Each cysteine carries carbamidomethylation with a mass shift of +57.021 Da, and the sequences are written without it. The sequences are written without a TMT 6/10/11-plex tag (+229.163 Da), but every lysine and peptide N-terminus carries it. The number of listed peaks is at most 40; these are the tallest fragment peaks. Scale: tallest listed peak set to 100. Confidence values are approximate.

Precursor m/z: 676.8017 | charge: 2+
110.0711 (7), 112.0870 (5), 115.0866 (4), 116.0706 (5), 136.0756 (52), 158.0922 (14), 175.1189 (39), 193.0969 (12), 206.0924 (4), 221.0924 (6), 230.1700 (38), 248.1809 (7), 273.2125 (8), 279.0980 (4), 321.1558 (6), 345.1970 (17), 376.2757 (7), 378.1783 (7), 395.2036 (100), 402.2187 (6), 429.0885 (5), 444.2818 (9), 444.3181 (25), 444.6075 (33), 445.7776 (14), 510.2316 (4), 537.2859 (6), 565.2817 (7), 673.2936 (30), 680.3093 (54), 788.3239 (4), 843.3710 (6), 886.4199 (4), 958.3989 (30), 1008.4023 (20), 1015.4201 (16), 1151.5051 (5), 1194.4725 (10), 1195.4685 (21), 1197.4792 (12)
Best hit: DGYDYDGYR - 99%
Formula: C57[13C]4H82N13[15N]O21
Precursor mass error: +0.4 ppm
Share of listed intensity explained: 73%
Species: Rattus norvegicus
Measured neutral mass: 1351.589 Da
Marked peaks: 112.0870 (imm(R-NH3)); 136.0756 (imm(Y)); 158.0922 (y1-NH3); 175.1189 (y1); 193.0969 (int GY-CO); 221.0924 (int GY); 230.1700 (cleaved tag); 279.0980 (int YD); 321.1558 (y2-NH3); 345.1970 (b1); 378.1783 (y3-NH3); 395.2036 (y3); 402.2187 (b2); 510.2316 (y4); 537.2859 (a3); 565.2817 (b3); 673.2936 (y5); 680.3093 (b4); 788.3239 (y6); 843.3710 (b5); 958.3989 (b6); 1008.4023 (y8); 1015.4201 (b7)

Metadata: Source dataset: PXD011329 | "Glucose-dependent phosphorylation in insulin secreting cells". The specimen is from Rattus norvegicus. Cleaved with trypsin. Spectra were acquired on LTQ Orbitrap Elite.